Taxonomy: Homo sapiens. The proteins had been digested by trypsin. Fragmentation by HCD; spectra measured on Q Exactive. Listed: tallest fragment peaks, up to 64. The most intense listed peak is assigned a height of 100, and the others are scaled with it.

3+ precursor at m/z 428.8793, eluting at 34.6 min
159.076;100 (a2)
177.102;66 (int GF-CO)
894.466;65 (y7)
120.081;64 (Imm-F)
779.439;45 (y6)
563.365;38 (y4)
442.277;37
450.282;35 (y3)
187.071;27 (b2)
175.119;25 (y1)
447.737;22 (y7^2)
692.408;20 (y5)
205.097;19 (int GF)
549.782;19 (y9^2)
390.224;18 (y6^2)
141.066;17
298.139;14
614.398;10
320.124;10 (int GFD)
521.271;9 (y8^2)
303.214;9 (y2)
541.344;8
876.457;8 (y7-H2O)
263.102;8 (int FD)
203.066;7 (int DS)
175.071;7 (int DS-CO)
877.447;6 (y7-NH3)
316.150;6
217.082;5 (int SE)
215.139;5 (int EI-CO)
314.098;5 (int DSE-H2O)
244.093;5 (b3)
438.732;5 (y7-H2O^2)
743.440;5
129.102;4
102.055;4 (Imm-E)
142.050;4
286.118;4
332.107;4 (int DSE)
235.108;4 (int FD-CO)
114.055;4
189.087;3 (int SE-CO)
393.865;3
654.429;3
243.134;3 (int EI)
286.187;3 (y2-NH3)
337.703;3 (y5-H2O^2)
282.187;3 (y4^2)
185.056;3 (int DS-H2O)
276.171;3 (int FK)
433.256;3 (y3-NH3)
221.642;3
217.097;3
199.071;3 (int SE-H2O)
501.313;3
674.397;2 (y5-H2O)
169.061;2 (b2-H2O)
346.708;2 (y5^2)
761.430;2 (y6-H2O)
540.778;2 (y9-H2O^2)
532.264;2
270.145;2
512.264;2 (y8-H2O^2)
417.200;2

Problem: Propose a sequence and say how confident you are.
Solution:
1. DAGFDSEIFKR, probability 99%